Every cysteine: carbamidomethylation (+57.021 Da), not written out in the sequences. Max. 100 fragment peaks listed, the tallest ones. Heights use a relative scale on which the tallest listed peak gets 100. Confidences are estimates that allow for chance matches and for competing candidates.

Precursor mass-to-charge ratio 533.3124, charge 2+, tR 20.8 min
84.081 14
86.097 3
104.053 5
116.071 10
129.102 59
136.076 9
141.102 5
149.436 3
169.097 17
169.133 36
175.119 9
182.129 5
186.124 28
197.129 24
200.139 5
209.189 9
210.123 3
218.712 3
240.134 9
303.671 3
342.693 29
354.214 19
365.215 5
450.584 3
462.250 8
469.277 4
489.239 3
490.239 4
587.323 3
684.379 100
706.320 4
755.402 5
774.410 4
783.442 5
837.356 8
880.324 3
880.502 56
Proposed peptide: GKPVPNAQVR - high
Elemental formula: C46H80N16O13
Monoisotopic mass: 1064.6091 Da
Precursor error: +1.1 ppm
Matched intensity: 63%
Bond coverage: 5 of 9
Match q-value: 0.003
Residues whose order the peaks leave open: G1-K2, N6-V9
Fragment matches:
m/z 684.38: y6+
m/z 880.50: y8+
m/z 169.13: internal PV-CO
m/z 342.69: y6++
m/z 186.12: b2+
m/z 197.13: internal PV
m/z 169.10: b2-NH3+
m/z 84.08: immonium K-NH3
m/z 175.12: y1+
m/z 783.44: y7+
m/z 365.22: b4-NH3+
m/z 587.32: y5+

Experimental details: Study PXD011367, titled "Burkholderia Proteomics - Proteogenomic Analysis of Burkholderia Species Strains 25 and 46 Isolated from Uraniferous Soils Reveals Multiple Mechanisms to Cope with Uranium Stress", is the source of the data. Sample organism: Burkholderia sp. H5.7(2011). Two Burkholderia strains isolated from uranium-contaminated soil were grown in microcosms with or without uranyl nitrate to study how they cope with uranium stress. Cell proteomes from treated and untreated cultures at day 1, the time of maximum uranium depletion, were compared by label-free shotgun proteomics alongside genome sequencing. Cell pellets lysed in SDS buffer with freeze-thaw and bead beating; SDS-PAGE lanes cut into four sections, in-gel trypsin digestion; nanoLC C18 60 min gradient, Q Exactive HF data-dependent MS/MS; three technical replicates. Sample details: strain: SRS-46; genome: SAMN08567954; material: cells; treatment: untreated (no uranium); dose: 0 µM uranium; time: 1 day; medium: 4 M medium with 0.04% yeast extract. Proteins were proteolysed with trypsin.